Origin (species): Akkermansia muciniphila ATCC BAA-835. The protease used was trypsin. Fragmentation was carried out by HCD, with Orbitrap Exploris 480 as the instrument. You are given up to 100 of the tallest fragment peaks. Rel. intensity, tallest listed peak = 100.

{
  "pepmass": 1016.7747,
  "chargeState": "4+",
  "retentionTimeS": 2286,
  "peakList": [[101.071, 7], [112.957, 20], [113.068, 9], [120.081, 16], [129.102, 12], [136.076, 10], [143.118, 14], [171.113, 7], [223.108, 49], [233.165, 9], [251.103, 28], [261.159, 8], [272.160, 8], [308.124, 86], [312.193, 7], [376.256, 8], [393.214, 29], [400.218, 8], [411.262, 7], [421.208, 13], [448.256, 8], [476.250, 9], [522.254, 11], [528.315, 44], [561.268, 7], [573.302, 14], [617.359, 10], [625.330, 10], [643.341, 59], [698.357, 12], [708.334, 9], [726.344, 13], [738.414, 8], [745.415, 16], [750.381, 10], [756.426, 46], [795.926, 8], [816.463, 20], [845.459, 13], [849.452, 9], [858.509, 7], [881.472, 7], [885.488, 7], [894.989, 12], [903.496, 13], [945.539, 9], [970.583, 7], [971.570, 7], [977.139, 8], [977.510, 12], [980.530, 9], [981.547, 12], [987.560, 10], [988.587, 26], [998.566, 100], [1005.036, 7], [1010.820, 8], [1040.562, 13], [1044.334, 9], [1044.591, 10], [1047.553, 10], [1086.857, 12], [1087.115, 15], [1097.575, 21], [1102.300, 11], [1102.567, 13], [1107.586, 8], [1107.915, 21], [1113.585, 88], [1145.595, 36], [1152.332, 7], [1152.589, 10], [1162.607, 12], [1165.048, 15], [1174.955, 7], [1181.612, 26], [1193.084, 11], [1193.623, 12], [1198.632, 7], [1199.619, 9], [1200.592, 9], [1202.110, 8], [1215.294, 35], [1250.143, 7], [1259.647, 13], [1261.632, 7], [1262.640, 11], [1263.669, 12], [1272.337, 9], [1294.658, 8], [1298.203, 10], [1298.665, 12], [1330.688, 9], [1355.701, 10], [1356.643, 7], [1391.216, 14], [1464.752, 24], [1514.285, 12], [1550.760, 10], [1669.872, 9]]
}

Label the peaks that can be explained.
101.071: Imm-Q
120.081: Imm-F
129.102: y1-H2O
136.076: Imm-Y
223.108: a2
251.103: b2
272.160: int GIT
308.124: b3
312.193: int PTL
376.256: y3
393.214: a4
411.262: int PTLV
421.208: b4
522.254: b5
561.268: b6-H2O
573.302: y10²⁺
708.334: b7-H2O
726.344: b7
750.381: y6
849.452: y7
977.510: y8
1047.553: y29³⁺
1113.585: y31³⁺
1145.595: y10
1162.607: y32³⁺
1181.612: y33³⁺
1198.632: y22²⁺
1199.619: b23-NH3²⁺
1215.294: y34³⁺
1259.647: y11
1262.640: y23²⁺
1330.688: y12
1355.701: y25²⁺
1391.216: y26²⁺
1464.752: y27²⁺
1514.285: y28²⁺
1550.760: y14
1669.872: y31²⁺

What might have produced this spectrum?
SYGITGFPTLVFADAQGRPVHTVVGYANPAQVMQDTKK
Probability correct: 99%
Competing matches: none found

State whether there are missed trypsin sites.
The number of missed sites is 1: after K37.

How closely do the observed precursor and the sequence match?
We calculate m/z 1016.7729, so the error is +1.8 ppm.

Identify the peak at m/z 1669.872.
m/z 1669.872 is due to y31²⁺, that is, the last 31 residues (PTLVFADAQGRPVHTVVGYANPAQVMQDTKK), charge 2+.

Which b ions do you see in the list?
b2, b3, b4, b5 and b7.